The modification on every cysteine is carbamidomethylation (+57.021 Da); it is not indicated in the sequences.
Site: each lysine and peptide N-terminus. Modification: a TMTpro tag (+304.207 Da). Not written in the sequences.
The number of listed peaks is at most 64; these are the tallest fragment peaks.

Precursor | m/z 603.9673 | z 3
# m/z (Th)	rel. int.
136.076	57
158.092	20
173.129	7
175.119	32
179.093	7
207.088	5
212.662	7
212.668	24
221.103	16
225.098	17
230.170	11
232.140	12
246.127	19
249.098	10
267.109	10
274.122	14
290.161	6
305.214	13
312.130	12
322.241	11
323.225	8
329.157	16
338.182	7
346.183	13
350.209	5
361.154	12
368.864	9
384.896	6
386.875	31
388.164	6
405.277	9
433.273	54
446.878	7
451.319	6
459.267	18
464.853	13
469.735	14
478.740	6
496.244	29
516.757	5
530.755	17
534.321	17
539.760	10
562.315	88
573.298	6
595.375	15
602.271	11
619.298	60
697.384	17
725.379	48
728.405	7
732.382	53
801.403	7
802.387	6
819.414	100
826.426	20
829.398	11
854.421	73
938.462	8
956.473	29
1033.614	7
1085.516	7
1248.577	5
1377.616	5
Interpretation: QEYEHSICINGR - 99%
Precursor mass error: +0.0 ppm; Cleavages seen: 11 of 11; Protein match: Complement factor H (Cfh, Q91YB6); Species: Rattus norvegicus; Measured neutral mass: 1808.880 Da; Order not fixed by the main ion series: none
Assigned peaks:
immonium Y: 136.08
y1-NH3: 158.09
y1: 175.12
int HS-H2O: 207.09
int HS: 225.10
y2: 232.14
int IC-CO: 246.13
int EH-H2O: 249.10
int EH: 267.11
int IC: 274.12
tag ion: 305.21
y3-NH3: 329.16
int HSI: 338.18
y3: 346.18
int SIC: 361.15
int CIN: 388.16
a1: 405.28
b1: 433.27
y4: 459.27
y8-H2O++: 469.74
y8++: 478.74
b5++: 496.24
b6-H2O++: 530.76
a2: 534.32
b6++: 539.76
b2: 562.32
y5-NH3: 602.27
y5: 619.30
a3: 697.38
b3: 725.38
y6: 732.38
y7-H2O: 801.40
y7-NH3: 802.39
y7: 819.41
a4: 826.43
b4: 854.42
y8-H2O: 938.46
y8: 956.47
y9: 1085.52
y10: 1248.58
y11: 1377.62

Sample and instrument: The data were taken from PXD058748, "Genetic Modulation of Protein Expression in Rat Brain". organism=Rattus norvegicus. Sample details: material: whole brain. Digestion was done with trypsin. Spectra from Orbitrap Fusion, fragmentation method HCD.